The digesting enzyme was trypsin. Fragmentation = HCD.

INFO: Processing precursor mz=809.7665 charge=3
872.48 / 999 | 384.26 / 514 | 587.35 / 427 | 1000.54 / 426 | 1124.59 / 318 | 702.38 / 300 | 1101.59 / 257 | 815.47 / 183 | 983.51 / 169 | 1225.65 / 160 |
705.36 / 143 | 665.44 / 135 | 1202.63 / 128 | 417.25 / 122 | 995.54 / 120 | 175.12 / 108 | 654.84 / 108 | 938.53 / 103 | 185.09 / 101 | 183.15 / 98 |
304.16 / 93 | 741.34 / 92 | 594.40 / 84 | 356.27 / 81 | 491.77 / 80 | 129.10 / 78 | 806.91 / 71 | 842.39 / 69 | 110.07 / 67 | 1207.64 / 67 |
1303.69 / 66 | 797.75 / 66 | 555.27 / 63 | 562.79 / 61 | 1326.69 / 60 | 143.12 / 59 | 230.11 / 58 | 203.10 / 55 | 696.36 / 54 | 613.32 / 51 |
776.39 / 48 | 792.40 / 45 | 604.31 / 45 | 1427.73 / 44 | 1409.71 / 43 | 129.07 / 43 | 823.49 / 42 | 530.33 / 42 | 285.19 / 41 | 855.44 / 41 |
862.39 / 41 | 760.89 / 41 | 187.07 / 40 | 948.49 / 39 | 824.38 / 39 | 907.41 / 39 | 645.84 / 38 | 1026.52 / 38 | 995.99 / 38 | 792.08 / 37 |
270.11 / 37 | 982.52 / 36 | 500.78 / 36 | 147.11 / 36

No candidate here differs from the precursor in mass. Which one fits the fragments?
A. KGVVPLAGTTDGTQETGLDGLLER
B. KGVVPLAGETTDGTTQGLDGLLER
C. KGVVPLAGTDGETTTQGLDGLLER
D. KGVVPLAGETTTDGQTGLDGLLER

Best fit: C
Matched b and y fragment ions: 14 for A, 21 for B, 27 for C and 15 for D.

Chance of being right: 0.90
Identified fragments:
mz,ion
129.07,internal AG
175.12,y1
185.09,internal TT-18
187.07,internal GE
203.10,internal TT
230.11,internal TQ
285.19,b3
304.16,y2
356.27,a4
384.26,b4
417.25,y3
491.77,y9-18^2
500.78,y9^2
530.33,y4
555.27,internal PLAGTD
562.79,b12^2
587.35,y5
594.40,b6
604.31,b13-18^2
613.32,b13^2
654.84,b14-18^2
665.44,b7
702.38,y6
705.36,b15-18^2
806.91,b17^2
815.47,y7
823.49,b9
872.48,y8
938.53,b10
982.52,y9-18
983.51,y9-17
995.54,b11
1000.54,y9
1101.59,y10
1124.59,b12
1202.63,y11
1207.64,b13-18
1225.65,b13
1303.69,y12
1326.69,b14
1409.71,b15-18
1427.73,b15